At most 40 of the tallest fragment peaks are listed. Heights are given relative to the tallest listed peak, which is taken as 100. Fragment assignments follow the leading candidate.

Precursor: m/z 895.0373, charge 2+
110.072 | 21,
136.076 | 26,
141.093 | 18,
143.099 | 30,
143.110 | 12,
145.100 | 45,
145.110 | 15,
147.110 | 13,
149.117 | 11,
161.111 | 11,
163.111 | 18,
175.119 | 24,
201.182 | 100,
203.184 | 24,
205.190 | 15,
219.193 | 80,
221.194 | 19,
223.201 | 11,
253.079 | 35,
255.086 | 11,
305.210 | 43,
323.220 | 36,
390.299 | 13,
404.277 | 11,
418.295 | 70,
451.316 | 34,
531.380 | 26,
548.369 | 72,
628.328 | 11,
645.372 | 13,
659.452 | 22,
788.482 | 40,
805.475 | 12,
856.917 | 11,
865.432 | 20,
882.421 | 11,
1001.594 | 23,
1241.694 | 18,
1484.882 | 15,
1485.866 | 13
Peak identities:
548.369 → y2
418.295 → b1
305.210 → intact tag
788.482 → b4
451.316 → y1
531.380 → b2
1001.594 → y7
1241.694 → b9
390.299 → a1
805.475 → y5
Peptide call: (itraq8)-ILQEPVGAEPK(itraq8)
Confidence: confident
Modifications: an iTRAQ 8-plex tag on the N-terminus and an iTRAQ 8-plex tag on K11 | Calculated mass: 1788.0607 Da | Explained intensity: 33% | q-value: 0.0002 | Protein match: Dystonin (C7M84_001424, A0A423TTR8) | Residues: 698-708 | Species: Penaeus vannamei | Order not fixed by the main ion series: Q3-E4, P5-V6, G7-E9

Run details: The biological material was derived from Penaeus vannamei. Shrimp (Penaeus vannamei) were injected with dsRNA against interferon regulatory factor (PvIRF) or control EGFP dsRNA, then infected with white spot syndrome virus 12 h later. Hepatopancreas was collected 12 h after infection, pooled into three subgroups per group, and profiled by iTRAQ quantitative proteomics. Experimental condition: material: hepatopancreas; treatment: white spot syndrome virus infection; time: 12 h post infection. Protease for the digest: trypsin. MS used: Q Exactive HF.